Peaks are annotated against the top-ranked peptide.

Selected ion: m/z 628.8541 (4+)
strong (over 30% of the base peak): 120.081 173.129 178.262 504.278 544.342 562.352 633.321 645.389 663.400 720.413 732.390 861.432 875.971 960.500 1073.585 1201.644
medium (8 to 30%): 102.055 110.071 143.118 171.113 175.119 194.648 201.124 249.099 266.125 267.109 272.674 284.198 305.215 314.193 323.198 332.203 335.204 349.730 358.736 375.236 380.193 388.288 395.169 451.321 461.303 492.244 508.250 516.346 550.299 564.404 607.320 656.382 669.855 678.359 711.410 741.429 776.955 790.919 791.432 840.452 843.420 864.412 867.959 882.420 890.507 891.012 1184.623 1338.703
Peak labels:
| m/z | ion |
|---|---|
| 175.119 | y1 |
| 375.236 | y3 |
| 504.278 | y4 |
| 633.321 | y5 |
| 732.390 | y6 |
| 861.432 | y7 |
| 960.500 | y8 |
| 1073.585 | y9 |
| 1201.644 | y10 |
| 1338.703 | y11 |
| 669.855 | y11^2+ |
| 790.919 | y13^2+ |
| 840.452 | y14^2+ |
| 875.971 | y15^2+ |
| 562.352 | b2 |
| 663.400 | b3 |
| 332.203 | b3^2+ |
| 656.382 | b9^2+ |
| 720.413 | b10^2+ |
| 776.955 | b11^2+ |
| 891.012 | b13^2+ |
| 843.420 | y7-18 |
| 1184.623 | y10-17 |
| 544.342 | b2-18 |
| 272.674 | b2-18^2+ |
| 645.389 | b3-18 |
| 323.198 | b3-18^2+ |
| 711.410 | b10-18^2+ |
| 102.055 | a1 |
| 143.118 | int(VA-28) |
| 171.113 | int(VA) |
| 173.129 | int(TV-28) |
| 201.124 | int(TV) |
| 249.099 | int(EH-18) |
| 266.125 | int(HQ) |
| 267.109 | int(EH) |
| 284.198 | int(AVL) |
| 380.193 | int(LEH) |
| 395.169 | int(EHQ) |
| 508.250 | int(LEHQ) |
| 110.071 | imm(H) |
| 305.215 | intact tag |
Sequence: EK[TMTpro]TVAVLEHQLVEVEETVR (very high)
Mods: a TMTpro tag on K2 | Mass error: +0.2 ppm | Cleavages seen: 15 of 18 | Protein match: Tripartite motif-containing protein 72 (Trim72, Q1XH17) | Species: Mus musculus | Residues whose order the peaks leave open: E1-K2, L7-E8, T17-V18

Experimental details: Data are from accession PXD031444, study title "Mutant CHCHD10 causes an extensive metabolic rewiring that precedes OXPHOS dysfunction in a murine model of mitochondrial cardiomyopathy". In terms of species, the sample is from Mus musculus. Sample details: material: heart. Protease used: trypsin. Data were collected with HCD fragmentation on Orbitrap Fusion Lumos.